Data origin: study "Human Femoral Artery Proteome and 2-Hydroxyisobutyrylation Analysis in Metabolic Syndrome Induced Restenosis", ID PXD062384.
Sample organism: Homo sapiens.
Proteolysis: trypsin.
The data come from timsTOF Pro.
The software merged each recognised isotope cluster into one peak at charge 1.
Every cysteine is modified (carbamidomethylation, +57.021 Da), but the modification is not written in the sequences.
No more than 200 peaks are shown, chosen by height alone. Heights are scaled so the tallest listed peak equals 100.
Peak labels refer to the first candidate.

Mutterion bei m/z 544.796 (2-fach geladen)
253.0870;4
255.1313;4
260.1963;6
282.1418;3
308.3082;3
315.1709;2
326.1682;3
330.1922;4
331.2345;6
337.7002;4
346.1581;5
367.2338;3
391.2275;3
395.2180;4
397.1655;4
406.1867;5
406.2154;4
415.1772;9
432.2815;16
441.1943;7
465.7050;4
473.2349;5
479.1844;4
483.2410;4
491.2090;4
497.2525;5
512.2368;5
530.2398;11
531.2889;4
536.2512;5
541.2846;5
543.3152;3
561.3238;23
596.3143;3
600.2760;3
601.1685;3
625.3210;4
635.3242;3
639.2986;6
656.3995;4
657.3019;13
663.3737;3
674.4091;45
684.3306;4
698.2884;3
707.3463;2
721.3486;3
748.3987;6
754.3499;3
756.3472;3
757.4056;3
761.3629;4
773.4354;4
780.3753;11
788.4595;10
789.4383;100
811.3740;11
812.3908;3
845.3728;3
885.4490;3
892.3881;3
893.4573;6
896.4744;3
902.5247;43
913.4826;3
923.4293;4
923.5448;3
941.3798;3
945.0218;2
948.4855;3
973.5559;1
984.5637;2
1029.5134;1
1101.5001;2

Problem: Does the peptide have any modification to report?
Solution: Yes, as follows: deamidation on N4.

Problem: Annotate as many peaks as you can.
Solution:
* 789.4383 = y7
* 674.4091 = y6
* 902.5247 = y8
* 561.3238 = y5
* 432.2815 = y4
* 657.3019 = b6
* 811.3740 = b8-H2O
* 415.1772 = b4
* 331.2345 = y3
* 260.1963 = y2
* 639.2986 = b6-H2O
* 656.3995 = y6-H2O
* 397.1655 = b4-H2O
* 395.2180 = y7 2+
* 282.1418 = b3-H2O
* 973.5559 = y9

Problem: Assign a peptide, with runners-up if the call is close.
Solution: DALN[Deamidated]IETAIK
Certainty: almost certain